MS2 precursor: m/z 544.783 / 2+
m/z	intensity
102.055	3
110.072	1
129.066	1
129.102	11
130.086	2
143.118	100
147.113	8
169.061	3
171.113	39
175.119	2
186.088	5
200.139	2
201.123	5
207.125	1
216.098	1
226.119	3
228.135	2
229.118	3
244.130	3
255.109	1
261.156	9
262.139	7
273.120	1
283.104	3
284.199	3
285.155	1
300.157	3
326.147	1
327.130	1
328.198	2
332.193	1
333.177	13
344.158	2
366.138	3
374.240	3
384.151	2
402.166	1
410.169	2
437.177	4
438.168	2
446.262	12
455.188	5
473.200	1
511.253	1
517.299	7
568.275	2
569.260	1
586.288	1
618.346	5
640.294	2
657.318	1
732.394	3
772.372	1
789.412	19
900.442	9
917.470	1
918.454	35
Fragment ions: 143.118 (a2) | 171.113 (b2) | 918.454 (y9) | 789.412 (y8) | 333.177 (y3) | 446.262 (y4) | 129.102 (y1-H2O) | 900.442 (y9-H2O) | 147.113 (y1) | 517.299 (y5) | 262.139 (y2) | 618.346 (y6) | 201.123 (int. VE-CO) | 229.118 (int. VE) | 244.130 (y2-H2O) | 102.055 (imm. E) | 732.394 (y7) | 300.157 (b3) | 130.086 (y1-NH3) | 344.158 (int. GNTA) | 255.109 (int. GNT-H2O) | 216.098 (int. NT) | 402.166 (int. EGNT) | 273.120 (int. GNT)
Proposed peptide: AVEGNTALAN[Deamidated]K
Confidence: 0.95
Modified residues: deamidation on N10; Chemical formula: C45H77N13O18; Matched intensity: 80%; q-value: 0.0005; From protein: Superoxide dismutase [Mn] (sodA, P54375); Stretches of unproven order: A1-V2

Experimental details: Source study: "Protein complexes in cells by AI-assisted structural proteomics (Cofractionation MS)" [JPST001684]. The specimen is from Bacillus subtilis subsp. subtilis str. 168. Conditions of this sample: strain: 168. The enzyme used for digestion was trypsin. MS used: Q Exactive.